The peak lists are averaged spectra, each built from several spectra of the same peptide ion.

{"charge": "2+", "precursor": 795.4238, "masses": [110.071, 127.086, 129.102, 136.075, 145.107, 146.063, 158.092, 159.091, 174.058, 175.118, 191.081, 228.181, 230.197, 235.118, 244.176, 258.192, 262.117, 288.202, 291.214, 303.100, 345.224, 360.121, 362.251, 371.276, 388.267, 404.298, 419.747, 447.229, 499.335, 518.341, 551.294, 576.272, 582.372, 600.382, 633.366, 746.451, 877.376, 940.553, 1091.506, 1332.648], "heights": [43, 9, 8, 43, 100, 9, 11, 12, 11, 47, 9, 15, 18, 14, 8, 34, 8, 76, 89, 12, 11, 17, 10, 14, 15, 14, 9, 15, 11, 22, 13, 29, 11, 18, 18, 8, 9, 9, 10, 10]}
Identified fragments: y_1 (175.12), y_4 (447.23), y_5 (576.27), y_7 (877.38), y_9 (1091.51), y_11 (1332.65), b_1 (258.19), b_2 (371.28), b_3 (499.34), b_4 (600.38), y_1-NH3 (158.09), b_4-H2O (582.37), a_1 (230.20), imm. W (159.09), cleaved tag (145.11)
Suggested sequence: [+144.1021]-IIQTIWDENGTR (99%)
PTMs: an iTRAQ 4-plex tag on the N-terminus; Formula: C67[13C]3H112N19[15N]O22; Cleavages seen: 8 of 11; Residues whose order the peaks leave open: W6-D7, N9-T11

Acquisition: Organism of origin: Plasmodium falciparum. Acquired with HCD fragmentation.